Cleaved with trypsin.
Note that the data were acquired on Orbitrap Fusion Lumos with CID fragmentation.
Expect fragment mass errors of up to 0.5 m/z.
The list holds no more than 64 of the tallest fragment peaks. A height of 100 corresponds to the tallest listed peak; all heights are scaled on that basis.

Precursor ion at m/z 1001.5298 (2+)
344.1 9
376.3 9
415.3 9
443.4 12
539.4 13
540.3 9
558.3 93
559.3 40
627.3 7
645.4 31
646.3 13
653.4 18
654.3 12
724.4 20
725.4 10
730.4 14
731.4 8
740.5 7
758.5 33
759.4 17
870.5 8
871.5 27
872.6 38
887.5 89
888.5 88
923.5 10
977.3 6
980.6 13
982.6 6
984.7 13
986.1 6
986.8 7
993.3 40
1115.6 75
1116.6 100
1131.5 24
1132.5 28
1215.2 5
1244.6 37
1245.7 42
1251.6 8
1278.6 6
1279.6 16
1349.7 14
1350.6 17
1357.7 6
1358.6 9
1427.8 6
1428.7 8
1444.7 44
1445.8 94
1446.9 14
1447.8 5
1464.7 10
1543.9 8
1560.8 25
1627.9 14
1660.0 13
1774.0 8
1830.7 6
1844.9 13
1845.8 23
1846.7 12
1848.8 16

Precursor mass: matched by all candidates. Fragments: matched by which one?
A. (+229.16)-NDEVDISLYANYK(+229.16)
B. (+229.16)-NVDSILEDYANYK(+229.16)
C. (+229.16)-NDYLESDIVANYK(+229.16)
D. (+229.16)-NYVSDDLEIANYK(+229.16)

B, peptide (+229.16)-NVDSILEDYANYK(+229.16).

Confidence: near certain, 99%
Fragment assignments:
| m/z | ion |
|---|---|
| 376.3 | y1 |
| 539.4 | y2 |
| 653.4 | y3 |
| 724.4 | y4 |
| 887.5 | y5 |
| 1131.5 | y7 |
| 1244.6 | y8 |
| 1357.7 | y9 |
| 1444.7 | y10 |
| 344.1 | b1 |
| 443.4 | b2 |
| 558.3 | b3 |
| 645.4 | b4 |
| 758.5 | b5 |
| 871.5 | b6 |
| 1115.6 | b8 |
| 1278.6 | b9 |
| 1349.7 | b10 |
| 870.5 | y5-17 |
| 1427.8 | y10-17 |
| 627.3 | b4-18 |
| 740.5 | b5-18 |
| 982.6 | b7-18 |
| 1445.8 | b11-18 |
| 415.3 | a2 |
| 730.4 | a5 |
| 559.3 | b3 isotope |
| 646.3 | b4 isotope |
| 725.4 | y4 isotope |
| 759.4 | b5 isotope |
| 1446.9 | b11-18 isotope |